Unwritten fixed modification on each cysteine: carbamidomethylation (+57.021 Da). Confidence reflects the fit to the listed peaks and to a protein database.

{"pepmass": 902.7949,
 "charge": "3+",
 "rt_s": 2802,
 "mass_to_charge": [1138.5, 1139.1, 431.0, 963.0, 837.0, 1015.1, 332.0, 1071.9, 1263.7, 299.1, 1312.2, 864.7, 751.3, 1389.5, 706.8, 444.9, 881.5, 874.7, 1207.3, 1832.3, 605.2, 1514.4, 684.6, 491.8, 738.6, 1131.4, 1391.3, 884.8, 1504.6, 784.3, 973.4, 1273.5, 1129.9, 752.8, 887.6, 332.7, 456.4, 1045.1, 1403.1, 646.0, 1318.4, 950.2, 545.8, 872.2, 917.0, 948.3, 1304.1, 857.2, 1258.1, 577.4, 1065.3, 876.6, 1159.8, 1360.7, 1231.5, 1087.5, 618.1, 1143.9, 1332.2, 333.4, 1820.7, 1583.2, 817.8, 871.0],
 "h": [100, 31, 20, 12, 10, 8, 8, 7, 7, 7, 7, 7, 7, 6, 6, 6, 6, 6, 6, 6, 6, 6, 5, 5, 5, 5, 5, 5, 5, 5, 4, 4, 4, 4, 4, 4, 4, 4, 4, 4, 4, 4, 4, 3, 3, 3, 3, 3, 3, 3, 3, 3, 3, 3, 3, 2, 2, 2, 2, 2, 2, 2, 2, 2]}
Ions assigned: 706.8 is y13++, 1820.7 is y17+, 1138.5 is y21++, 332.0 is b3+, 431.0 is b4+, 1504.6 is b14+, 752.8 is b14++, 881.5 is b16++, 917.0 is b17++, 973.4 is b18++, 1131.4 is b21++, 1159.8 is b22++
Proposed sequence: SPFVPGWDTHGLPIEQALTNTGVNR
Confidence: confident, 99%
Lower-ranked matches: none in contention
Mods: none | Elemental formula: C121H184N34O37 | Calculated mass: 2705.3562 Da | Precursor error: +2.5 ppm | Share of listed intensity explained: 39% | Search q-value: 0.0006 | Source protein: Isoleucine--tRNA ligase (ileS, A0A2T5IR36) | Organism: Trichococcus patagoniensis

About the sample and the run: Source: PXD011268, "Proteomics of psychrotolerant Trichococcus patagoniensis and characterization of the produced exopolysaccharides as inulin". The analysed material came from Trichococcus patagoniensis. Sample conditions: strain: DSM 18806T; material: cells; treatment: growth at 30 °C; extract: French press lysate, in-gel tryptic digest; fraction: gel slice a. For digestion, trypsin was used. The instrument in this experiment was LTQ Orbitrap; ions were fragmented by CID. The fragment scans are low resolution (about ±0.5 m/z).